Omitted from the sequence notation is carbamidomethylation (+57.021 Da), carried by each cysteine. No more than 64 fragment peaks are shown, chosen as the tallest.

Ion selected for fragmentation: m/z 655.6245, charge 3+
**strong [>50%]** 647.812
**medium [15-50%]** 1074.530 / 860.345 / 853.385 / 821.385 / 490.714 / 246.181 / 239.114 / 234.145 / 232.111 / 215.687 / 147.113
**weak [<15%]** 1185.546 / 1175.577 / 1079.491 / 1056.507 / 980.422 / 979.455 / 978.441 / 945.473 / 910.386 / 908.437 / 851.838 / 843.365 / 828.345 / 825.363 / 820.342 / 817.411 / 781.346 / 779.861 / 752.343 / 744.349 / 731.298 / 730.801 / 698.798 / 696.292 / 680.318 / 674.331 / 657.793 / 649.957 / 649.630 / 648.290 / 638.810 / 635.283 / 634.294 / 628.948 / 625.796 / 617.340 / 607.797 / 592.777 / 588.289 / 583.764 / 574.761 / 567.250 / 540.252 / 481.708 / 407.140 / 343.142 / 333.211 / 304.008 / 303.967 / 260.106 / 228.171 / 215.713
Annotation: a2 (232.11), y2 (246.18), y14++ (853.39), b14++ (860.35), y1 (147.11), y14-CH4SO++ (821.39), y13++ (779.86), b2 (260.11), p-CH4SO+++ (634.29), y6 (674.33), b3 (407.14), y2-H2O (228.17), b3-CH4SO (343.14), y11++ (680.32), y12++ (744.35), b14-NH3++ (851.84)
Peptide call: CVM[Oxidation]AQYNRHDSPEDVK (90%)
Chemical formula: C80H125N25O29S2; Calculated mass: 1963.8516 Da; Matched intensity: 33%; Backbone bonds with an ion: 7 of 15; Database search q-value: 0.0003; Source protein: Stress-induced-phosphoprotein 1 (STIP1, Q3ZBZ8); Position in protein: 471-486; Species: Bos taurus; Order not fixed by the main ion series: C1-V2, Y6-D10, S11-D14

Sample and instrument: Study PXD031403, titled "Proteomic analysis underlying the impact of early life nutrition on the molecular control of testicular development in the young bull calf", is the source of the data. The sample was prepared from Bos taurus. Sample conditions: material: testes parenchyma. Proteolysis: trypsin. The instrument was Q Exactive, and the fragmentation method was HCD.